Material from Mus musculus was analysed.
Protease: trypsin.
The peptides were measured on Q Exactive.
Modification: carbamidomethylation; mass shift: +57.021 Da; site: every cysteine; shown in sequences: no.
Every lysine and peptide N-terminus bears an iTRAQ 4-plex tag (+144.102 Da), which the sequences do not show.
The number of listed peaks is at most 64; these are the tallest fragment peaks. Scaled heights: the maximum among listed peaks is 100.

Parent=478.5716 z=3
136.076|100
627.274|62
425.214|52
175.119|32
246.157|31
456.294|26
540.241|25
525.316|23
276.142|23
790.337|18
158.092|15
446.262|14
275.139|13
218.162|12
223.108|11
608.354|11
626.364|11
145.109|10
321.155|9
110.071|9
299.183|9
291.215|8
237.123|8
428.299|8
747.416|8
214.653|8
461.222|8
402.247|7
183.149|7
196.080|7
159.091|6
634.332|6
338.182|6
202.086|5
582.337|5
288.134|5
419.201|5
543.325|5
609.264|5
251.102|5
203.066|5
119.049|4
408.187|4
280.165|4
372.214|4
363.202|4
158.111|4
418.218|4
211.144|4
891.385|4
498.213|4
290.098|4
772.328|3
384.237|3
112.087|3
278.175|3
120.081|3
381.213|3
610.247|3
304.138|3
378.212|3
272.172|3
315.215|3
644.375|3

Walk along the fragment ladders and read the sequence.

The 3+ precursor at m/z 478.5716 corresponds to a neutral mass of 1432.693 Da.

y ions read from the C-terminal end; the starting point is water plus a proton (19.018):
y1 175.119: +156.101 = R
y2 338.182: +163.063 = Y
y3 425.214: +87.032 = S
y4 540.241: +115.027 = D
y5 627.274: +87.033 = S
y6 790.337: +163.063 = Y
y7 891.385: +101.048 = T
The whole peptide (MH+) lies 542.32 above the last y ion, matching unidentified residues

We read the b series from the N-terminus, starting from a proton (1.007):
b1 246.157: +245.150 = T with the terminal +144.10
b3 456.294: +210.137 = possibly L/I + P (order not shown)
b4 543.325: +87.031 = S
b5 644.375: +101.050 = T

Result: T{210.137}STYSDSYR, incomplete where a mass is shown.

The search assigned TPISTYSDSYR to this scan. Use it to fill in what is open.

210.137: PI, 210.137 by calculation
The whole peptide comes to 1432.696 Da, against 1432.693 measured.

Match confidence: very strong
Matched peaks:
112.087: imm R-NH3
136.076: imm Y
145.109: cleaved tag
158.092: y1-NH3
175.119: y1
183.149: int. PI-CO
203.066: int. SD
211.144: int. PI
218.162: a1
223.108: int. YS-CO
246.157: b1
251.102: int. YS
290.098: int. SDS
315.215: a2
321.155: y2-NH3
338.182: y2
408.187: y3-NH3
425.214: y3
428.299: a3
456.294: b3
525.316: b4-H2O
540.241: y4
543.325: b4
609.264: y5-H2O
610.247: y5-NH3
626.364: b5-H2O
627.274: y5
644.375: b5
772.328: y6-H2O
790.337: y6
891.385: y7